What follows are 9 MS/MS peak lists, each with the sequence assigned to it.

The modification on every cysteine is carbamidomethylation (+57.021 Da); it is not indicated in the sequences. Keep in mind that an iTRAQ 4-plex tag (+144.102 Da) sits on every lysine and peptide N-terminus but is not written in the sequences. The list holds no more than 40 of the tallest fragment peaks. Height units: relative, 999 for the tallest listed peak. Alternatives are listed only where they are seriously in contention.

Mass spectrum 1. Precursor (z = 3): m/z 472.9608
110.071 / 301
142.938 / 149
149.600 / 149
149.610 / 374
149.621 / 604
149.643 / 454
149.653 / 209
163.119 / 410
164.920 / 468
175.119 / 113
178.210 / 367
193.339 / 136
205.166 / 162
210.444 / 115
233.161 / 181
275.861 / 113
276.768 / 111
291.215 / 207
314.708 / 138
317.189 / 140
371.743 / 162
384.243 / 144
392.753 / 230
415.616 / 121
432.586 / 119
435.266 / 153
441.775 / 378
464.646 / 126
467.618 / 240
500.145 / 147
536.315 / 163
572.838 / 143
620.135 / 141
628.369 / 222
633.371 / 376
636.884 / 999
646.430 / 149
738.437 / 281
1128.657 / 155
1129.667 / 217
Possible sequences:
1. KGPGRPTGSK - 0.98
Molecular formula: C53[13C]9H109N18[15N]3O16; Protein: High mobility group protein B2 (Hmgb2, P30681); Residues: 173-182; Organism: Mus musculus
Peak assignments: 291.215 y1, 314.708 b4++, 317.189 y5++, 384.243 b5-NH3++, 392.753 b5++, 435.266 y3, 536.315 y4, 633.371 y5

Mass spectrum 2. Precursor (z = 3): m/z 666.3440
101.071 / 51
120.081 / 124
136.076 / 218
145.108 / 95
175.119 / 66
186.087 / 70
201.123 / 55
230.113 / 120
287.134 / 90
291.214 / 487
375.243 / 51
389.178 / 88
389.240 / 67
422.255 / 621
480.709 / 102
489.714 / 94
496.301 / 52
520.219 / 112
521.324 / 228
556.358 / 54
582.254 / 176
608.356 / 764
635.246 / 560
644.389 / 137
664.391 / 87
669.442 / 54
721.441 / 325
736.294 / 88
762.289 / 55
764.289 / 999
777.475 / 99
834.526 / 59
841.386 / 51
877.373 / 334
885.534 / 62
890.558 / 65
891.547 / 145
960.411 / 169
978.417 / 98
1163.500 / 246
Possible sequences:
1. DEMDEITQGLISVMK - 0.99
Molecular formula: C79[13C]6H145N19[15N]2O29S2; Protein: Dynein axonemal heavy chain 8 (Dnah8, Q91XQ0); Residues: 3148-3162; Organism: Mus musculus
Peak assignments: 101.071 Imm-Q, 145.108 cleaved tag, 186.087 QG internal, 201.123 IS internal, 230.113 TQ internal, 287.134 TQG internal, 291.214 y1, 389.178 b2, 422.255 y2, 520.219 b3, 521.324 y3, 608.356 y4, 635.246 b4, 721.441 y5, 736.294 a5, 764.289 b5, 834.526 y6, 877.373 b6, 891.547 y7, 960.411 b7-H2O, 978.417 b7, 1163.500 b9

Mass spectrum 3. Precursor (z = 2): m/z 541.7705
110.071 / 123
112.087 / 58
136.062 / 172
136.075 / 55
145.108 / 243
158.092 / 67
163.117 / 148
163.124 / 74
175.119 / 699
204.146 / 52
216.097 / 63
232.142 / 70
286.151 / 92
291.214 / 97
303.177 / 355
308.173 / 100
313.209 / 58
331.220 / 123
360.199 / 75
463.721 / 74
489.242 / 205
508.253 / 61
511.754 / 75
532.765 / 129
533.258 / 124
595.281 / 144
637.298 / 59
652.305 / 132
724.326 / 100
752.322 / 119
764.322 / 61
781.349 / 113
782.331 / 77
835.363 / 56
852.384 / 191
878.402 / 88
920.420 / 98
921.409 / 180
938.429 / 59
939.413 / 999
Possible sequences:
1. YAEEDRR - 0.95
Molecular formula: C42[13C]3H71N14[15N]O16; Protein: Stress-70 protein, mitochondrial (Hspa9, P38647); Residues: 568-574; Organism: Mus musculus
Peak assignments: 112.087 Imm-R-NH3, 136.075 Imm-Y, 145.108 cleaved tag, 158.092 y1-NH3, 175.119 y1, 308.173 b1, 313.209 y2-H2O, 331.220 y2, 508.253 b3, 532.765 precursor-H2O++, 533.258 precursor-NH3++, 637.298 b4, 724.326 a5, 752.322 b5

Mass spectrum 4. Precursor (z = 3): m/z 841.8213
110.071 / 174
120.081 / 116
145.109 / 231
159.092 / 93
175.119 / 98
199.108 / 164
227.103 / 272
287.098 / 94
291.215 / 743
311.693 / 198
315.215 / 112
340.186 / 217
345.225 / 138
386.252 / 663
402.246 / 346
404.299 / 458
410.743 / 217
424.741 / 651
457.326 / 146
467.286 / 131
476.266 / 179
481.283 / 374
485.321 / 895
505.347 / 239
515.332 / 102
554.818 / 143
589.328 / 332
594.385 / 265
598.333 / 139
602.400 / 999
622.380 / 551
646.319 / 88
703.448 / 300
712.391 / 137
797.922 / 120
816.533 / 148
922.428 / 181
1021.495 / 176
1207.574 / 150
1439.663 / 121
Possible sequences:
1. GIAVHPELFSIDNGLLTPTLK - 0.99
Molecular formula: C111[13C]6H191N27[15N]2O32; Protein: Long-chain-fatty-acid--CoA ligase 1 (Acsl1, P41216); Residues: 656-676; Organism: Mus musculus
Peak assignments: 110.071 Imm-H, 120.081 Imm-F, 145.109 cleaved tag, 199.108 TP internal, 227.103 PE internal, 287.098 DNG internal, 291.215 y1, 311.693 b5++, 315.215 b2, 340.186 PEL internal, 386.252 b3, 404.299 y2, 424.741 b7++, 457.326 a4, 481.283 b8++, 485.321 b4, 505.347 y3, 554.818 b9++, 589.328 b10-H2O++, 594.385 a5, 598.333 b10++, 602.400 y4, 622.380 b5, 703.448 y5, 712.391 b12++, 797.922 b14++, 816.533 y6

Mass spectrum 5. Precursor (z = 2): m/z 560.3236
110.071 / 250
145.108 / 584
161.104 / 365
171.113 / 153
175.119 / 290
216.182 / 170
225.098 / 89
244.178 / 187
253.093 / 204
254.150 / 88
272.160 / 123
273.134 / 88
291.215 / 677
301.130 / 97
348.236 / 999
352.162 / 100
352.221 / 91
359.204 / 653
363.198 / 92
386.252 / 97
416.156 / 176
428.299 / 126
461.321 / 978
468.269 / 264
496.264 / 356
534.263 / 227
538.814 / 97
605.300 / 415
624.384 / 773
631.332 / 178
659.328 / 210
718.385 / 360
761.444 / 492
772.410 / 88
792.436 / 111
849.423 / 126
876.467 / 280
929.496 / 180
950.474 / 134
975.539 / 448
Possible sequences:
1. VDHYLGK - 0.99
Molecular formula: C46[13C]6H82N12[15N]2O13; Protein: GDH/6PGL endoplasmic bifunctional protein (H6pd, Q8CFX1); Residues: 199-205; Organism: Mus musculus
Peak assignments: 110.071 Imm-H, 145.108 cleaved tag, 171.113 LG internal, 216.182 a1, 225.098 DH-CO internal, 244.178 b1, 253.093 DH internal, 273.134 HY-CO internal, 291.215 y1, 301.130 HY internal, 348.236 y2, 359.204 b2, 416.156 DHY internal, 461.321 y3, 468.269 a3, 496.264 b3, 624.384 y4, 631.332 a4, 659.328 b4, 761.444 y5, 772.410 b5, 876.467 y6

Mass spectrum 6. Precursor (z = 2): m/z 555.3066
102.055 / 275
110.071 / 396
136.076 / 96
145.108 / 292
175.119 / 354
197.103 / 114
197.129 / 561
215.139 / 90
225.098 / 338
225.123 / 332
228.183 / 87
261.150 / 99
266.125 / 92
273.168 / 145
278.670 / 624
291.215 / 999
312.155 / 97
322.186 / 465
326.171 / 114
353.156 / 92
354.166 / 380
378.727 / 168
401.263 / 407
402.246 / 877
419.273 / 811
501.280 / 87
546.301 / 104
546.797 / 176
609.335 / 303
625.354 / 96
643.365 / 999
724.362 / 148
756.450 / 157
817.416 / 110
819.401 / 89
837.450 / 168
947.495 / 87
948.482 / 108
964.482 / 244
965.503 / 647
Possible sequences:
1. QIDATYVR - 0.99
Molecular formula: C46[13C]3H80N13[15N]O15; Protein: Protein phosphatase 1 regulatory subunit 7 (Ppp1r7, Q3UM45); Residues: 353-360; Organism: Mus musculus
Peak assignments: 136.076 Imm-Y, 145.108 cleaved tag, 175.119 y1, 273.168 b1, 501.280 b3, 546.301 precursor-H2O++, 546.797 precursor-NH3++, 609.335 y5, 724.362 y6, 819.401 b6-NH3, 837.450 y7

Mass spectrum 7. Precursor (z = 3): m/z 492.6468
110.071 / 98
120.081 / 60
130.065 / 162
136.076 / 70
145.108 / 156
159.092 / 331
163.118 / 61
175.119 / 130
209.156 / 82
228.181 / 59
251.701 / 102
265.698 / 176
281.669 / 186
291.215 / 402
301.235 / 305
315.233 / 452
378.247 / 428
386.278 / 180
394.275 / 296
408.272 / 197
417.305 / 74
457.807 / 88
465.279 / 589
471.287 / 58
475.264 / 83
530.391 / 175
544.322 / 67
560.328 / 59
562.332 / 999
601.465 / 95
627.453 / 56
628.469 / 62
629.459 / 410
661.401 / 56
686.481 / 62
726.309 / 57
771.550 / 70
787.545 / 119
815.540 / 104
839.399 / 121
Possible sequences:
1. KLVWVPSSK - 0.99
Molecular formula: C62[13C]9H118N15[15N]3O15; Protein: Myosin-9 (Myh9, Q8VDD5); Residues: 30-38; Organism: Mus musculus
Peak assignments: 145.108 cleaved tag, 159.092 Imm-W, 209.156 b1++, 265.698 b2++, 281.669 y4++, 291.215 y1, 315.233 b3++, 378.247 y2, 408.272 b4++, 417.305 b1, 457.807 b5++, 465.279 y3, 530.391 b2, 544.322 y4-H2O, 562.332 y4, 601.465 a3, 629.459 b3, 661.401 y5, 787.545 a4, 815.540 b4

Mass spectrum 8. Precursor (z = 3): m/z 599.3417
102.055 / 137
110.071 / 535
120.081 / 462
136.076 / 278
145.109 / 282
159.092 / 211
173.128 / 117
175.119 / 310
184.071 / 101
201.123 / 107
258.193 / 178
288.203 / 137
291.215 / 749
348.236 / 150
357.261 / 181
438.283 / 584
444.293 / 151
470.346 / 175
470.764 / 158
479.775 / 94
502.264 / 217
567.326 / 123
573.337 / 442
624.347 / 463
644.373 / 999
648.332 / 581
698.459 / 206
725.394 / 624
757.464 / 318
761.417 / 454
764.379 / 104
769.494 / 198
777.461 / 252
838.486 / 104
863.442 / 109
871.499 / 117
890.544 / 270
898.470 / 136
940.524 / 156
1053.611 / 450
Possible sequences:
1. LSVEALNSLTGEFK - 0.99
Molecular formula: C75[13C]6H134N18[15N]2O25; Protein: Creatine kinase M-type (Ckm, P07310); Residues: 157-170; Organism: Mus musculus
Peak assignments: 102.055 Imm-E, 120.081 Imm-F, 145.109 cleaved tag, 173.128 SL-CO internal, 201.123 SL internal, 258.193 b1, 291.215 y1, 438.283 y2, 444.293 b3, 567.326 y3, 573.337 b4, 624.347 y4, 644.373 b5, 725.394 y5, 757.464 b6, 838.486 y6, 871.499 b7, 940.524 b8-H2O, 1053.611 b9-H2O

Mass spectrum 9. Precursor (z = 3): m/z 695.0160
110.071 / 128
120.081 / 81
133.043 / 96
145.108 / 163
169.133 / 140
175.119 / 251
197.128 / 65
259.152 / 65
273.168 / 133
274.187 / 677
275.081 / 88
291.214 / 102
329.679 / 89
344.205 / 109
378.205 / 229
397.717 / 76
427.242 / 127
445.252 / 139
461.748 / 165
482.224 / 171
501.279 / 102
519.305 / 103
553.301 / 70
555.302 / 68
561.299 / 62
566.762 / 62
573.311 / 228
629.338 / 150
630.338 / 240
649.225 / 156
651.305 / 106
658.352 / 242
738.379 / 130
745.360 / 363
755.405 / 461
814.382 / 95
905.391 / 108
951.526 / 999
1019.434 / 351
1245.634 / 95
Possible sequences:
1. QATQGDCNIPVPPATDVR - 0.99
Molecular formula: C84[13C]3H143N26[15N]O30S; Protein: Diazepam-binding inhibitor-like 5 (Dbil5, O09035); Residues: 34-51; Organism: Mus musculus
Peak assignments: 133.043 Imm-C(cam), 145.108 cleaved tag, 169.133 PV-CO internal, 175.119 y1, 197.128 PV internal, 273.168 b1, 274.187 y2, 275.081 CN internal, 329.679 y6++, 344.205 b2, 378.205 y7++, 427.242 b3-H2O, 445.252 b3, 482.224 PPATD internal, 555.302 b4-H2O, 561.299 y5, 573.311 b4, 630.338 b5, 658.352 y6, 738.379 y7-NH3, 745.360 b6, 755.405 y7, 905.391 b7, 951.526 y9, 1019.434 b8

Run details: The sample was taken from Mus musculus. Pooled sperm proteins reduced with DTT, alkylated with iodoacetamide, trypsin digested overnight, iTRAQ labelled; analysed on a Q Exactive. Recorded for this sample: material: sperm; itraq mix: Cmtm4 knockout and wild type. The protease here was trypsin. Mass spectrometer used: Q Exactive.